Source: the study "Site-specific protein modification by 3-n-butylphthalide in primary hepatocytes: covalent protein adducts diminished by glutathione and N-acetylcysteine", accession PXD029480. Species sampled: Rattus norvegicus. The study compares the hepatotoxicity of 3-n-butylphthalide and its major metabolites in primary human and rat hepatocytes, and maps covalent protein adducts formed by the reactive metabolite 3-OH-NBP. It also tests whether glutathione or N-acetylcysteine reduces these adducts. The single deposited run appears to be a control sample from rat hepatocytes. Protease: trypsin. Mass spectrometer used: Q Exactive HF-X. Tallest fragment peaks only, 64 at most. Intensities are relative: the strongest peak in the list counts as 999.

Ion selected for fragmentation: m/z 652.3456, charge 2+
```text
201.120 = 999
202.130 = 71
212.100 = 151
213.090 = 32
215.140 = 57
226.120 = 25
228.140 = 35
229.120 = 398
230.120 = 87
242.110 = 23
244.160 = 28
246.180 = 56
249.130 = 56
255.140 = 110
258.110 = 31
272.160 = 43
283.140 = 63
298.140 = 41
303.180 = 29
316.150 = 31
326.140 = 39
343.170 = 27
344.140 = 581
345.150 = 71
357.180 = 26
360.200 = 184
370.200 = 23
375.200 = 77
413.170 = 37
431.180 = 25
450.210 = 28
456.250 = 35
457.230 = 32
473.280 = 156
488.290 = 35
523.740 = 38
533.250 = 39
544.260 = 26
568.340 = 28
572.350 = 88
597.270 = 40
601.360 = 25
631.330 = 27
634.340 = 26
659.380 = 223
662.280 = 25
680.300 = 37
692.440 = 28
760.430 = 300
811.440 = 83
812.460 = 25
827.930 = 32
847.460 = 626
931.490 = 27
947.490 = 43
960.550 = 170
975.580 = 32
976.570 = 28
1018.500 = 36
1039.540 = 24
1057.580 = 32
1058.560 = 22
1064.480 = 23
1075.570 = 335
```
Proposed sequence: DIDLSTSVLGQR
Assignment confidence: confident, 99%
Modified residues: none; Molecular formula: C54H94N16O21; Calculated mass: 1302.6779 Da; Bonds covered: 9 of 11; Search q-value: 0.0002; Protein: 2-Hydroxyacid oxidase 1 (Hao1, B0BNF9); Protein positions: 59-70; Taxon: Rattus norvegicus; Observed mass: 1302.677 Da
Peak assignments: 201.120 a2 | 847.460 y8 | 344.140 b3 | 229.120 b2 | 1075.570 y10 | 760.430 y7 | 659.380 y6 | 360.200 y3 | 960.550 y9 | 473.280 y4 | 572.350 y5 | 326.140 b3-18 | 456.250 y4-17 | 457.230 b4 | 1057.580 y10-18 | 316.150 a3 | 303.180 y2 | 343.170 y3-17 | 544.260 b5 | 1058.560 y10-17